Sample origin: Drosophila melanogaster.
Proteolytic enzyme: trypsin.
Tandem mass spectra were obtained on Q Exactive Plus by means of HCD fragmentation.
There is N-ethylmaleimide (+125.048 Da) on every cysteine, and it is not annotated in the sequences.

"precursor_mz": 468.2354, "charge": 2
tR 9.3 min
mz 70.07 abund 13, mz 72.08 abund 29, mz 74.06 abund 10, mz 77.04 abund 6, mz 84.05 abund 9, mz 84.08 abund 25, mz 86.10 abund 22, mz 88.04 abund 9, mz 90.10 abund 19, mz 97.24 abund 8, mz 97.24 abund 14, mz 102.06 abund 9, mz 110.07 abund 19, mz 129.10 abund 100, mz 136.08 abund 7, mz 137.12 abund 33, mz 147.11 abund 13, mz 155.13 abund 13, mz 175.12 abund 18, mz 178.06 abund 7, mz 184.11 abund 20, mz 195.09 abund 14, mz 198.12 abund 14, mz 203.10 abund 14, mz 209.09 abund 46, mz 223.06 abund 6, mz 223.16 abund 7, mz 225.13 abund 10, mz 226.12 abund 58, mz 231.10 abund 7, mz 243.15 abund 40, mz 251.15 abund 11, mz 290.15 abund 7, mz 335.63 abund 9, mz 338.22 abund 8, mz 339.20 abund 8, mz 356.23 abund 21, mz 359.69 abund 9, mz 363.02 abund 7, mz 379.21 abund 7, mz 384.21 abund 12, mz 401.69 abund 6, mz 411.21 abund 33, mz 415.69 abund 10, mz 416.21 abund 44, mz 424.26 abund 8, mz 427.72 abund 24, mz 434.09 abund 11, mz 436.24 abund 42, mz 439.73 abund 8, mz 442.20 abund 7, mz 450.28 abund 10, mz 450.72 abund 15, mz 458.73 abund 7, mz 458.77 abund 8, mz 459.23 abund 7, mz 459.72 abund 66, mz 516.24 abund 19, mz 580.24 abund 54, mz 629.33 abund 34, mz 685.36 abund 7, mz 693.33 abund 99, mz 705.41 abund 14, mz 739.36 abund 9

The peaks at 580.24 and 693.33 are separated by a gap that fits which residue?
The separation is 113.09, consistent with leucine or isoleucine (L/I) at residue mass 113.08.

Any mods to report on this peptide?
Yes, modified as follows: oxidation on M5.

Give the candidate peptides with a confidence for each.
NKIEM[Oxidation]ER (0.95)

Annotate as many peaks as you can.
175.12	y1 +R
580.24	y4 +EM[Oxidation]E
693.33	y5 +I
411.21	y6^2 +K
243.15	b2 +NK
356.23	b3 +I
516.24	y4-CH4SO
629.33	y5-CH4SO
379.21	y6-CH4SO^2
225.13	b2-H2O
226.12	b2-NH3
338.22	b3-H2O
339.20	b3-NH3
436.24	precursor-CH4SO^2
459.23	precursor-H2O^2
459.72	precursor-NH3^2
84.05	immonium E-H2O
84.08	immonium K-NH3
86.10	immonium L/I
102.06	immonium E

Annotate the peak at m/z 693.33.
m/z: 693.33 | Ion: y5 | Description: the last 5 residues (IEMER), charge 1+

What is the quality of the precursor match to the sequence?
Theory gives m/z 468.2344; the error is then +2.2 ppm.

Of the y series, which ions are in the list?
y1, y4, y5 and y6.

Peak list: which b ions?
b2 and b3.